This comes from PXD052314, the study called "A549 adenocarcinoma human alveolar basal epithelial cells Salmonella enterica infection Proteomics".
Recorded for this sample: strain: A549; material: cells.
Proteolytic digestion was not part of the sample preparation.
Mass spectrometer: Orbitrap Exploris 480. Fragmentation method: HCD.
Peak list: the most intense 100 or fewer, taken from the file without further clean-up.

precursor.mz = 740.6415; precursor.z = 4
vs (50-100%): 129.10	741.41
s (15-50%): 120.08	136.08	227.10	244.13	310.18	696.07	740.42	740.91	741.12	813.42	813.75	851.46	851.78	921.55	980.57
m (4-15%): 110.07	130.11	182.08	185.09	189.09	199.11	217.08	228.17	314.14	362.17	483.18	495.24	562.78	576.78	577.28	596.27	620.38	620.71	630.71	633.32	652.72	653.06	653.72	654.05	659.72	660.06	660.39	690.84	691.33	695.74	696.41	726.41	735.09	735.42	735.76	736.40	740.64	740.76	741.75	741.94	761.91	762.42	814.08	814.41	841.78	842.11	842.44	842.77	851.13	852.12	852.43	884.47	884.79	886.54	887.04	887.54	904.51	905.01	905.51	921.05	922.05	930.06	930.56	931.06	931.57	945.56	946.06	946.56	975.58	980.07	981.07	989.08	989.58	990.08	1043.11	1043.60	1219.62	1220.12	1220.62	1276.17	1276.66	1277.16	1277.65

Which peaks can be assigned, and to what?
110.07: imm. H; 120.08: imm. F; 136.08: imm. Y; 182.08: y1; 189.09: a2; 217.08: b2; 310.18: y2; 483.18: b4; 495.24: b8++; 576.78: b9++; 577.28: b9++ iso1; 596.27: b5; 633.32: b10++; 690.84: b11++; 740.64: precursor++++; 813.42: b20+++; 813.75: b20+++ iso1; 814.08: b20+++ iso2; 852.43: b7; 904.51: y15++; 905.01: y15++ iso1; 905.51: y15++ iso2; 1219.62: b20++; 1220.12: b20++ iso1; 1220.62: b20++ iso2; 1276.17: b21++; 1276.66: b21++ iso1; 1277.16: b21++ iso2

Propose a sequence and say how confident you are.
SEEHLKQHYIDLKDRPFFPGLVKY [99%]

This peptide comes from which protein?
Putative nucleoside diphosphate kinase (NME2P1, O60361, Homo sapiens), residues 29 to 52 (shared; other genes: 1).